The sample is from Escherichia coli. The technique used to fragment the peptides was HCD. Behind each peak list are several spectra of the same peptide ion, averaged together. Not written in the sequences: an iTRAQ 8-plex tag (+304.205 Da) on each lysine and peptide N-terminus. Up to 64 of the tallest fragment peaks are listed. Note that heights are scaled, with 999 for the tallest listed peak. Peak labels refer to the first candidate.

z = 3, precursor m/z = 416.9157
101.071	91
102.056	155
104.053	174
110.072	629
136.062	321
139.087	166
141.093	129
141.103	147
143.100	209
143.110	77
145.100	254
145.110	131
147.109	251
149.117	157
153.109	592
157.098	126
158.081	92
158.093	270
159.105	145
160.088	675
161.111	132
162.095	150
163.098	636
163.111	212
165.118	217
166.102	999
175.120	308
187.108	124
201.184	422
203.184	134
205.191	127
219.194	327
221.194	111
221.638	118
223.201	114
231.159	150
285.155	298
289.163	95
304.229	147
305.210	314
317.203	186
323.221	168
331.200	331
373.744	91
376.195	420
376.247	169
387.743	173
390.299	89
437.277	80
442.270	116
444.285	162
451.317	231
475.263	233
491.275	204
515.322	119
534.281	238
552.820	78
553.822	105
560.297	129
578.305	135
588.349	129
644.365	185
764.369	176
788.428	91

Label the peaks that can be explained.
m/z 376.195: y4
m/z 331.200: b3++
m/z 305.210: whole tag
m/z 175.120: y1
m/z 158.093: y1-NH3
m/z 475.263: y5
m/z 644.365: b3-NH3
m/z 387.743: b4++
m/z 102.056: imm(E)
m/z 231.159: b1++
m/z 588.349: y6
m/z 515.322: b2-NH3
m/z 289.163: y3
m/z 788.428: y8
m/z 437.277: b5++

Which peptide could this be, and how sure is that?
1) RAELVSGGR (near certain)

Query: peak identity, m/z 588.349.
It is y6 at m/z 588.349: the last 6 residues (LVSGGR), charge 1+.